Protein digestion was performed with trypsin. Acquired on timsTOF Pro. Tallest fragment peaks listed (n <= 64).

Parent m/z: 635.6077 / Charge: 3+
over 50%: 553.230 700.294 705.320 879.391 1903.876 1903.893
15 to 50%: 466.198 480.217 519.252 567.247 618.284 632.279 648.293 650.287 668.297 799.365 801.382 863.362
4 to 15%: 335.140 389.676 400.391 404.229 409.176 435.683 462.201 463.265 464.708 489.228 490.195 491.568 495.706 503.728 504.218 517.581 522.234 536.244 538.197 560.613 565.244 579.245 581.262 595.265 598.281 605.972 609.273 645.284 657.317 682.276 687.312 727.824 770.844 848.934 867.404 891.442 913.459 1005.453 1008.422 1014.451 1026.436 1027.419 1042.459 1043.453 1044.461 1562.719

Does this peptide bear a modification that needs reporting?
Yes. Modification(s): oxidation on M15.

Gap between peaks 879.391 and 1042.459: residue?
For a gap of 163.068, the match is tyrosine (Y), with residue mass 163.063.

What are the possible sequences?
1. DQHVSTPNYYFSGDM[+15.9949]K [99%]

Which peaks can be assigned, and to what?
409.176 y3+ | 462.201 b4-H2O+ | 466.198 y4+ | 480.217 b4+ | 489.228 y5-CH4SO+ | 553.230 y5+ | 567.247 b5+ | 650.287 b6-H2O+ | 668.297 b6+ | 682.276 y6-H2O+ | 700.294 y6+ | 799.365 y7-CH4SO+ | 863.362 y7+ | 879.391 b8+ | 1008.422 y8-H2O+ | 1026.436 y8+ | 1042.459 b9+ | 1043.453 b9+ iso1 | 1044.461 b9+ iso2

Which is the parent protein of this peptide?
Complement factor H like 4 isoform X1 (cfhl4, A0A9R0ANA8, Cyprinus carpio), residues 405 to 420.

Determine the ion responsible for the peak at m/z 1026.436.
Ion: y8+. m/z: 1026.436. Corresponds to the last 8 residues (YYFSGDMK), charge 1+.

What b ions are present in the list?
b4, b5, b6, b8 and b9.

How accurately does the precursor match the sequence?
The calculated m/z is 635.6088, so the error is -1.8 ppm.